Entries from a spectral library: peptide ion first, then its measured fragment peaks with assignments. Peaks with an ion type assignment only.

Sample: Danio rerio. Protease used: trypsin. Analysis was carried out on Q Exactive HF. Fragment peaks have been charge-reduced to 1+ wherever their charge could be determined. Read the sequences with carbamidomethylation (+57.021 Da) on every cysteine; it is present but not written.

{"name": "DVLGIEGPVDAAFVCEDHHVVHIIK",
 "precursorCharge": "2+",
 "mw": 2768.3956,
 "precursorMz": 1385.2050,
 "mass": [2769.396, 2654.376, 2623.298, 2555.304, 2510.207, 2442.205, 2397.129, 2272.119, 2260.101, 2255.056, 2160.991, 2143.075, 2125.051, 2086.054, 2061.940, 1924.872, 1889.937, 1774.909, 1703.881, 1632.823, 1485.752, 1376.702, 1376.224, 1278.174, 1255.617, 1226.640, 1221.631, 1199.085, 1193.119, 1097.615, 1066.537, 995.500, 982.596, 880.472, 845.535, 781.408, 708.480, 684.360, 627.334, 609.414, 510.340, 498.294, 470.300, 385.209, 373.282, 369.178, 328.188, 312.157, 251.150, 215.104],
 "height": [100, 5, 9, 4, 4, 5, 5, 12, 4, 1, 3, 36, 5, 17, 2, 2, 5, 22, 5, 13, 11, 10, 6, 2, 4, 2, 3, 3, 2, 4, 2, 1, 15, 1, 5, 2, 2, 3, 3, 4, 9, 5, 3, 15, 2, 1, 2, 2, 1, 3],
 "ann": ["prec", "y24", "b24", "y23", "b23", "y22", "b22", "y20", "b21", "y20-NH3", "b20", "y19", "y19-H2O", "y18", "b19", "b18", "y16", "y15", "y14", "y13", "y12", "prec-NH3^2", "prec-H2O^2", "y23^2", "b23^2", "y10", "y22^2", "b22^2", "y21^2", "y9", "b11", "b10", "y8", "b9", "y7", "b8", "y6", "b7", "b6", "y5", "y4", "b5", "a5", "b4", "y3", "int(GPVD)", "b3", "int(PVD)", "int(HI)", "b2"]}
Confidence: firm, 99%